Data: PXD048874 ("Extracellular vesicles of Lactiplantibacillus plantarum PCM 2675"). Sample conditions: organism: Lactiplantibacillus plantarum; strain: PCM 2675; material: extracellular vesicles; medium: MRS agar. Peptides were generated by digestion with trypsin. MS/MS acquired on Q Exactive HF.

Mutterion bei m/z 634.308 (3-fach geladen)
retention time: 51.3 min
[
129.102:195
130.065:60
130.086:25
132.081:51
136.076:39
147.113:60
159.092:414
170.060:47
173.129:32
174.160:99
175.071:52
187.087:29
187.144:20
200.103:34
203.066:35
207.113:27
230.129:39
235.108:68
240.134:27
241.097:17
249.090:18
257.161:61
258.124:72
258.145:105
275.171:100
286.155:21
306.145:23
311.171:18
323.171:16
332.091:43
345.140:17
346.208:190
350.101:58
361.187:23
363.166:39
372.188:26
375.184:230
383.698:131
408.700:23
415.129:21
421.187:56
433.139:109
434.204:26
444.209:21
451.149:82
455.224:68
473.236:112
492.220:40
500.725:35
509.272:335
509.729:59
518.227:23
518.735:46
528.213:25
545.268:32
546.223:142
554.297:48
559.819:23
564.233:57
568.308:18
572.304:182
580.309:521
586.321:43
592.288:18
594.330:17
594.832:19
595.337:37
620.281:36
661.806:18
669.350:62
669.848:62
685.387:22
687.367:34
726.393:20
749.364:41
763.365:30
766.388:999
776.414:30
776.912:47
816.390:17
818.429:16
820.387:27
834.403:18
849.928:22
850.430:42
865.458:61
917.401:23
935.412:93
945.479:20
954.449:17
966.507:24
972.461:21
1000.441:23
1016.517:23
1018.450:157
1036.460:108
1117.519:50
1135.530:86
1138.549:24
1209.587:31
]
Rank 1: DSM(+15.99)TIKAGDTVWAYAQK [99%]
PTMs: oxidation on M3 | Formula: C83H129N21O28S | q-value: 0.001 | Precursor neutral mass: 1899.902 Da | Order not fixed by the main ion series: D1-S2
Annotated peaks: [(147.113, "y1"), (275.171, "y2"), (346.208, "y3"), (509.272, "y4"), (580.309, "y5"), (766.388, "y6"), (383.698, "y6(2+)"), (865.458, "y7"), (966.507, "y8"), (1138.549, "y10"), (1209.587, "y11"), (669.350, "y12(2+)"), (776.414, "y14(2+)"), (849.928, "y15(2+)"), (203.066, "b2"), (350.101, "b3"), (451.149, "b4"), (564.233, "b5"), (763.365, "b7"), (820.387, "b8"), (935.412, "b9"), (1036.460, "b10"), (518.735, "b10(2+)"), (1135.530, "b11"), (129.102, "y1-H2O"), (130.086, "y1-NH3"), (257.161, "y2-H2O"), (258.145, "y2-NH3"), (749.364, "y6-NH3"), (375.184, "y6-NH3(2+)"), (332.091, "b3-H2O"), (433.139, "b4-H2O"), (546.223, "b5-H2O"), (917.401, "b9-H2O"), (972.461, "b10-CH4SO"), (1018.450, "b10-H2O"), (509.729, "b10-H2O(2+)"), (1117.519, "b11-H2O"), (175.071, "a2"), (200.103, "internal-AQ"), (207.113, "internal-AY-CO"), (230.129, "internal-WA-CO"), (235.108, "internal-AY"), (249.090, "internal-M(+15.99)T"), (258.124, "internal-WA"), (286.155, "internal-VW"), (306.145, "internal-AYA"), (345.140, "internal-AGDT"), (363.166, "internal-YAQ"), (372.188, "internal-KAGD"), (421.187, "internal-WAY"), (434.204, "internal-AYAQ"), (492.220, "internal-WAYA"), (136.076, "imm. Y"), (159.092, "imm. W"), (669.848, "y12(2+) 13C"), (776.912, "y14(2+) 13C"), (850.430, "y15(2+) 13C")]